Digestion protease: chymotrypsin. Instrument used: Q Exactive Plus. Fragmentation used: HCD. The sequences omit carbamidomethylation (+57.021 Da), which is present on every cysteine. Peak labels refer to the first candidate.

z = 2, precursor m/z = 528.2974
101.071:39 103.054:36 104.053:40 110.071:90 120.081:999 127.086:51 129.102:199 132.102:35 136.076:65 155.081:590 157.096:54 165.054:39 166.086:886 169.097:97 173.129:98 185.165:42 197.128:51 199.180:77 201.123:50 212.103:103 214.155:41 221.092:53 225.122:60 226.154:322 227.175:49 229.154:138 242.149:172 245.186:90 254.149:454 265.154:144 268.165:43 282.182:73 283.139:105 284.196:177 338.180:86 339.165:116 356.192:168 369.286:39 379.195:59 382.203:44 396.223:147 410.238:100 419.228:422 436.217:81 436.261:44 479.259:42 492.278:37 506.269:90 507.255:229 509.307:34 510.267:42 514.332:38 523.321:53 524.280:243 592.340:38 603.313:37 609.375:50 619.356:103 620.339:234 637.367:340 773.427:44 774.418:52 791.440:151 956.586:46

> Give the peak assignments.
120.08 -> imm(F), 166.09 -> y1, 155.08 -> internal-PG, 254.15 -> internal-PGV, 419.23 -> y4, 637.37 -> b6, 524.28 -> b5, 620.34 -> b6-NH3, 507.26 -> b5-NH3, 129.10 -> internal-GV-CO, 242.15 -> b2, 356.19 -> b3, 791.44 -> b8, 396.22 -> internal-LNPA, 265.15 -> y2, 339.17 -> b3-NH3, 283.14 -> internal-NPA, 212.10 -> internal-NP, 619.36 -> b6-H2O, 169.10 -> internal-PA, 506.27 -> b5-H2O, 338.18 -> b3-H2O, 436.22 -> b4-NH3, 282.18 -> internal-PAL, 225.12 -> b2-NH3, 157.10 -> internal-GV, 774.42 -> b8-NH3, 127.09 -> internal-PG-CO, 773.43 -> b8-H2O, 268.17 -> internal-LPG, 214.16 -> a2, 101.07 -> a1

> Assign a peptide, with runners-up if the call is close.
QLNPALPGVF
Probability: 99%
Runners-up: none found

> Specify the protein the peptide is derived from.
V-type proton ATPase 116 kDa subunit a 1 (ATP6V0A1, Q93050), residues 501 to 510.

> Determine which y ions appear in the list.
y1, y2 and y4.

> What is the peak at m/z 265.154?
m/z: 265.154 | Ion: y2 | Description: the last 2 residues (VF), charge 1+

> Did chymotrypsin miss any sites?
missed=1; after L2.